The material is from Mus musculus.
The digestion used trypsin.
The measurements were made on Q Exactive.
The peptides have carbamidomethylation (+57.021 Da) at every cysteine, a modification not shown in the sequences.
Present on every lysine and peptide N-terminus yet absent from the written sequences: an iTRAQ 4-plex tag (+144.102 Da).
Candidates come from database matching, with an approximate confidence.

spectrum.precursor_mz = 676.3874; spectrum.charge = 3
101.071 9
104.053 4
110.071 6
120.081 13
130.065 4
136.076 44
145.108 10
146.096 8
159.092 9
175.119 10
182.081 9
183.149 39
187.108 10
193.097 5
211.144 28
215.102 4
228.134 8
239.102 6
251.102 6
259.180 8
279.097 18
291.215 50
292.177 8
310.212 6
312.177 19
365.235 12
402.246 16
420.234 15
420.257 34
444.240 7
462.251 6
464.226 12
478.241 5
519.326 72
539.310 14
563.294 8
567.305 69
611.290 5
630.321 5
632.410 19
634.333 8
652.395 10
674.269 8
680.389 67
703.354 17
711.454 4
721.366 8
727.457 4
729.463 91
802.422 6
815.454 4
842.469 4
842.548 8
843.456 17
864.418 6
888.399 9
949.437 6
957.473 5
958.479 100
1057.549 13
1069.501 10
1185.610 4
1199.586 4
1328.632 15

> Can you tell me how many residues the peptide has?
14 residues.

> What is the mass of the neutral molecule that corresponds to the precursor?
2026.140 Da. Working: subtract the proton mass 1.00728 from the m/z, then multiply by 3.

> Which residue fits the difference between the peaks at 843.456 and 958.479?
A residue mass of 115.027, that of aspartate (D), matches the observed gap of 115.023.

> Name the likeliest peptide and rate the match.
1) FQFLYDVQLPIVEK, confident, 99%

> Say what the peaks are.
Imm-Q (101.071) | Imm-F (120.081) | Imm-Y (136.076) | cleaved tag (145.108) | int. LP-CO (183.149) | int. DV-CO (187.108) | int. LP (211.144) | int. DV (215.102) | int. VQ (228.134) | int. YD-CO (251.102) | int. YD (279.097) | y1 (291.215) | b1 (292.177) | int. PIV (310.212) | y5 2+ (365.235) | y2-H2O (402.246) | b2 (420.234) | y2 (420.257) | y3 (519.326) | a3 (539.310) | b3 (567.305) | y4 (632.410) | a4 (652.395) | b4 (680.389) | y5-H2O (711.454) | y5 (729.463) | a5 (815.454) | y6 (842.548) | b5 (843.456) | b6 (958.479) | b7 (1057.549) | b8 (1185.610)